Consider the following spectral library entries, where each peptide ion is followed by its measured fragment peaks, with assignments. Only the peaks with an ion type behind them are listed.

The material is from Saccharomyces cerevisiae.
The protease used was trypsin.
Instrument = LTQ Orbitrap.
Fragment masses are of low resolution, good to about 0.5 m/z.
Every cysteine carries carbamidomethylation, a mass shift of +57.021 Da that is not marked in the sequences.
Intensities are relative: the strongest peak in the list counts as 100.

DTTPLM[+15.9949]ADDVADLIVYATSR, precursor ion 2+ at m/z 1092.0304
-----
434.46: 12 y4
597.36: 32 y5
696.52: 34 y6
809.51: 14 y7
922.64: 14 y8
933.49: 100 y17^2
974.97: 9 y18-H2O^2
984.16: 10 y18^2
1037.67: 8 y9
1057.49: 10 b10-H2O
1108.68: 15 y10
1146.56: 5 b11
1207.98: 6 y11
1261.44: 6 b12
1322.80: 6 y12
1437.77: 10 y13
1469.63: 9 b14-H2O
1487.56: 15 b14
1488.57: 5 b14 13C
1508.83: 9 y14
1568.80: 6 b15-H2O
1586.58: 12 b15
1655.79: 10 y15
1750.01: 8 b16
1820.89: 5 b17
-----
Assignment confidence: 99%